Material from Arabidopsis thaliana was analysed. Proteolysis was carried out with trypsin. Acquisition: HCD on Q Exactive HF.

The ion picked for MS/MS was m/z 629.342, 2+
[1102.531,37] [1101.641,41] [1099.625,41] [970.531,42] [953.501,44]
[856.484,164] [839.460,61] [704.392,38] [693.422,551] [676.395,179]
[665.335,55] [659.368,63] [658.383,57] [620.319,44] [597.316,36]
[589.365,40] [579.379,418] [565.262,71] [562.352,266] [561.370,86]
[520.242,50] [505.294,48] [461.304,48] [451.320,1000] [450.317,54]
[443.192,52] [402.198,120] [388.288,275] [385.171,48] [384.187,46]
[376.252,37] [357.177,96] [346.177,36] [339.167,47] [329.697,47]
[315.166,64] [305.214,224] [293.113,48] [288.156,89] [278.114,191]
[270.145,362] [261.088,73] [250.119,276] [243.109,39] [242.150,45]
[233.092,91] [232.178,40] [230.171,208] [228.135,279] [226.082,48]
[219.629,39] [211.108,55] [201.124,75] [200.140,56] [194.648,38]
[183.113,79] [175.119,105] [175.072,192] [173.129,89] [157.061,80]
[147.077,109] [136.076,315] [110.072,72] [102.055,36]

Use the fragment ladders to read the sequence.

The neutral mass calculated from the precursor m/z 629.342 and charge 2+ is 1256.669 Da.

We read the y series from the C-terminus, starting from water plus a proton (19.018):
y1 451.320: +432.302 = K(+304.21)
y2 579.379: +128.059 = Q
y3 693.422: +114.043 = N
y4 856.484: +163.062 = Y
y5 970.531: +114.047 = N
From the final y ion to the full peptide (MH+): 287.15 = a gap that may be M + R, or T + W (this step gives no order)

b series read N-terminus first; origin at a proton (1.007):
b2 175.072: +174.065 = perhaps S + S
b3 288.156: +113.084 = L/I
b4 402.198: +114.042 = N
b5 565.262: +163.064 = Y
From the final b ion to the full peptide (MH+, water subtracted): 674.40 = a gap, left open

The steps fix <174.065>LNYNQK[+304.2071], where a mass stands for residues that they leave open. Any L could be I.

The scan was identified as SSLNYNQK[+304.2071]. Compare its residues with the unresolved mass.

SS accounts for the 174.065 gap (calc. 174.064).
Its calculated mass is 1256.669 Da, and the precursor gives 1256.669.

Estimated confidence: very high
Assignments:
451.320	y(1)
693.422	y(3)
579.379	y(2)
270.145	b(3)-H2O
136.076	imm(Y)
228.135	int(LN)
250.119	int(NY-CO)
562.352	y(2)-NH3
305.214	tag ion
175.072	b(2)
278.114	int(NY)
676.395	y(3)-NH3
856.484	y(4)
402.198	b(4)
147.077	a(2)
288.156	b(3)
173.129	int(SL-CO)
561.370	y(2)-H2O
157.061	b(2)-H2O
183.113	int(SL-H2O)
201.124	int(SL)
565.262	b(5)
315.166	int(SLN)
839.460	y(4)-NH3
200.140	int(LN-CO)
385.171	b(4)-NH3
384.187	b(4)-H2O
953.501	y(5)-NH3
970.531	y(5)
243.109	int(NQ)